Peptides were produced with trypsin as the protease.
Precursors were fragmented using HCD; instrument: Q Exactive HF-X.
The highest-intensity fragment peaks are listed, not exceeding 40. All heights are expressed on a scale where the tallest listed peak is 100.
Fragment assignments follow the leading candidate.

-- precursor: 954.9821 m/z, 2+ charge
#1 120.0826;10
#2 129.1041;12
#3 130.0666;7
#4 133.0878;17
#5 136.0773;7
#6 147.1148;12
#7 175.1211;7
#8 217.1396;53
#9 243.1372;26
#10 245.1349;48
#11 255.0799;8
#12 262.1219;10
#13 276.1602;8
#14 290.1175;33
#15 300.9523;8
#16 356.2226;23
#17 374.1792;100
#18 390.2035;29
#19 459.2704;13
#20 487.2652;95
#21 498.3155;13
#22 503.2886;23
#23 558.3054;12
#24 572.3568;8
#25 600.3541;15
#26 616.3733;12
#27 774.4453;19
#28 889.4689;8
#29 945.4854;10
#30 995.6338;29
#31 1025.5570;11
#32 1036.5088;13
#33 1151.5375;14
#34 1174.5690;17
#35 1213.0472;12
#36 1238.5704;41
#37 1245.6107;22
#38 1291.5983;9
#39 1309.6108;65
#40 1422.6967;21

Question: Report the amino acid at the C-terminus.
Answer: The residue is lysine (K).

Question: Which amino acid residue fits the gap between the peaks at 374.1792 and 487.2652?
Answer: Observed 113.0860, residue mass 113.0841, matched to leucine or isoleucine (L/I).

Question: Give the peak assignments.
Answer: y1 (147.1148), y2 (276.1602), y3 (390.2035), y4 (503.2886), y5 (616.3733), y7 (774.4453), y8 (889.4689), y9 (1036.5088), y10 (1151.5375), y11 (1238.5704), y12 (1309.6108), y13 (1422.6967), b2 (245.1349), b3 (374.1792), b4 (487.2652), b5 (600.3541), y1-H2O (129.1041), y11-CH4SO (1174.5690), y12-CH4SO (1245.6107), y12-H2O (1291.5983), a2 (217.1396), a4 (459.2704), a5 (572.3568), int(IE) (243.1372), int(IEL) (356.2226)

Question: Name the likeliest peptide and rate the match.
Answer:
#1 MIELIASDM[+15.9949]DGTLLNEK (prob. 0.99)

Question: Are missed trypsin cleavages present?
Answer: None.

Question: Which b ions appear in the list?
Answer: b2, b3, b4 and b5.

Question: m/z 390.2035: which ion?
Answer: m/z 390.2035 corresponds to y3, i.e. the last 3 residues (NEK), charge 1+.

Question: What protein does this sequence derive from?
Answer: Cof-type HAD-IIB family hydrolase (CKN69_07005, A0A2R8A337, Carnobacterium divergens), residues 1 to 17; the same sequence is also encoded elsewhere (other genes: 1).